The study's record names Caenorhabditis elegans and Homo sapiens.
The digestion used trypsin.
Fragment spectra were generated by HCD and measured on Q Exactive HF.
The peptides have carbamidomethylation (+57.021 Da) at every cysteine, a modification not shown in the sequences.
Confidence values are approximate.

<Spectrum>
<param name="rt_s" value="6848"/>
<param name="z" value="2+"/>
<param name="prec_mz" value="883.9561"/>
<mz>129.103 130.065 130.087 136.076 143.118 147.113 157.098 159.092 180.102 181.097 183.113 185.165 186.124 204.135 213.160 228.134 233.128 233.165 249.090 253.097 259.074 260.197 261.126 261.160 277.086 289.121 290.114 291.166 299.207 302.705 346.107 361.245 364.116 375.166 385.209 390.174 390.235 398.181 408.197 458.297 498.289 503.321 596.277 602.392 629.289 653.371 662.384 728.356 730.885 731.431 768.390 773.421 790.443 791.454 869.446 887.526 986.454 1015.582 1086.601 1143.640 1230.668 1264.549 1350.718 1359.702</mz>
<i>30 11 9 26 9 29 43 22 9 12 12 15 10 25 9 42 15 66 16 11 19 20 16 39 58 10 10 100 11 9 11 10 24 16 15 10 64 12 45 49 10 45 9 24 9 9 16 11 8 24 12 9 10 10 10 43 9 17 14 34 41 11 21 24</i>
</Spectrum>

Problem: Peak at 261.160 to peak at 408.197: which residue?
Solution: The gap amounts to 147.037; the matching residue is methionine (M) with oxidation at residue mass 147.035.

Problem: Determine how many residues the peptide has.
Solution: It contains 17 residues.

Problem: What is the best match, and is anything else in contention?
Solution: FIM[Oxidation]ESGAQGVEVIVSGK
Reliability: 0.99
Close rivals: none close

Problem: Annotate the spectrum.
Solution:
ion	m/z
y1	147.11
y2	204.14
y3	291.17
y4	390.24
y5	503.32
y6	602.39
y7	731.43
y9	887.53
y10	1015.58
y12	1143.64
y13	1230.67
y14	1359.70
b2	261.16
b3	408.20
y1-H2O	129.10
y1-NH3	130.09
y2-H2O	186.12
a2	233.17
int(VI-CO)	185.17
int(VI)	213.16
int(M[Oxidation]E-CO)	249.09
int(M[Oxidation]E-H2O)	259.07
int(IM[Oxidation])	261.13
int(M[Oxidation]E)	277.09
int(M[Oxidation]ES-H2O)	346.11
int(M[Oxidation]ES)	364.12
int(GVEV)	385.21
Probably mixed in: VGAVDM[Oxidation]TQHQSVGGPYNVQGFPTLK [z=3] - b2 157.10, b3 228.13, y2 260.20, y3 361.25, y4 458.30, y7 790.44